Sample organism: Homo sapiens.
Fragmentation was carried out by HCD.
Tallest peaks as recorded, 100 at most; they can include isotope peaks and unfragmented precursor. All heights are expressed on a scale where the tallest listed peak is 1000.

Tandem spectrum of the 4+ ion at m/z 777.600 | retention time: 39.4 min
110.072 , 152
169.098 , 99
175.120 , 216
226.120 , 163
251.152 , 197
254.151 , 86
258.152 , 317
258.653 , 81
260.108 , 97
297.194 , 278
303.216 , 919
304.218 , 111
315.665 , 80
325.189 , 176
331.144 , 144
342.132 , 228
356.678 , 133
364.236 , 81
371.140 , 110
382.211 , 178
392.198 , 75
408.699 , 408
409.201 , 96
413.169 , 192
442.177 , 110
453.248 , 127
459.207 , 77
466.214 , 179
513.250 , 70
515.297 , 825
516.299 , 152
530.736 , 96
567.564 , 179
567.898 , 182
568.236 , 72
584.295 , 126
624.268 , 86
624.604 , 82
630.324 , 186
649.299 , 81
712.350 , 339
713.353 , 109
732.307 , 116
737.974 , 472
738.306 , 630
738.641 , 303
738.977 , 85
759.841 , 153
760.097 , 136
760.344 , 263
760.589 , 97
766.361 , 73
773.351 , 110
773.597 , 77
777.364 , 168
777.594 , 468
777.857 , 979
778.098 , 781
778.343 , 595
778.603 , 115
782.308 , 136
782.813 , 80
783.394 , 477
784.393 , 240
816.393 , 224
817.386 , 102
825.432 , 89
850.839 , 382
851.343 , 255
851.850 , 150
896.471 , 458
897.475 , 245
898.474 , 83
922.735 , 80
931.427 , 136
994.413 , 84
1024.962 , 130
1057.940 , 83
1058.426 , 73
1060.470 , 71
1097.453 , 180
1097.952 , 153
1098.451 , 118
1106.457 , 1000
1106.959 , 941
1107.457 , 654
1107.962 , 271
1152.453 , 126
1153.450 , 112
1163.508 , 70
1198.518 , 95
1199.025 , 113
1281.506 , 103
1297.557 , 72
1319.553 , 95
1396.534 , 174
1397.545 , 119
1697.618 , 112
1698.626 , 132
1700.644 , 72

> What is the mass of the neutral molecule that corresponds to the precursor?
3106.371 Da, i.e. (m/z − 1.00728) × 4.

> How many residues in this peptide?
It has 29 residues.

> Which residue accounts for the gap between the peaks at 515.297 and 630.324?
The interval measures 115.027 and matches aspartate (D), residue mass 115.027.

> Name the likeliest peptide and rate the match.
APGVQMQAIPEDAVHEDSGDEDGEDPDKR
Match probability: 98%

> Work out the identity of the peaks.
175.120: y1+
303.216: y2+
515.297: y4+
258.152: y4++
630.324: y5+
315.665: y5++
816.393: y7+
408.699: y7++
931.427: y8+
466.214: y8++
1060.470: y9+
530.736: y9++
1319.553: y12+
782.308: y14++
850.839: y15++
567.564: y15+++
624.268: y17+++
1057.940: y19++
1106.457: y20++
737.974: y20+++
1198.518: y22++
759.841: y28++++
169.098: b2+
226.120: b3+
325.189: b4+
453.248: b5+
584.295: b6+
712.350: b7+
783.394: b8+
896.471: b9+
1097.453: y20-H2O++
766.361: b8-NH3+
297.194: a4+
773.351: prec-NH3++++
777.594: prec++++
254.151: internal PGV
260.108: internal QM
331.144: internal MQA
342.132: internal PED
382.211: internal PGVQ
413.169: internal PEDA
459.207: internal QMQA
513.250: internal PGVQM
649.299: internal PEDAVH
110.072: imm H
258.653: y4++ iso1
304.218: y2+ iso1
409.201: y7++ iso1
516.299: y4+ iso1
567.898: y15+++ iso1
568.236: y15+++ iso2
624.604: y17+++ iso1
713.353: b7+ iso1
738.306: y20+++ iso1
738.641: y20+++ iso2
738.977: y20+++ iso3
760.097: y28++++ iso1
760.344: y28++++ iso2
760.589: y28++++ iso3
773.597: prec-NH3++++ iso1
782.813: y14++ iso1
784.393: b8+ iso1
851.343: y15++ iso1
851.850: y15++ iso2
897.475: b9+ iso1
898.474: b9+ iso2
1097.952: y20-H2O++ iso1
1098.451: y20-H2O++ iso2
1106.959: y20++ iso1
1107.457: y20++ iso2
1107.962: y20++ iso3
1199.025: y22++ iso1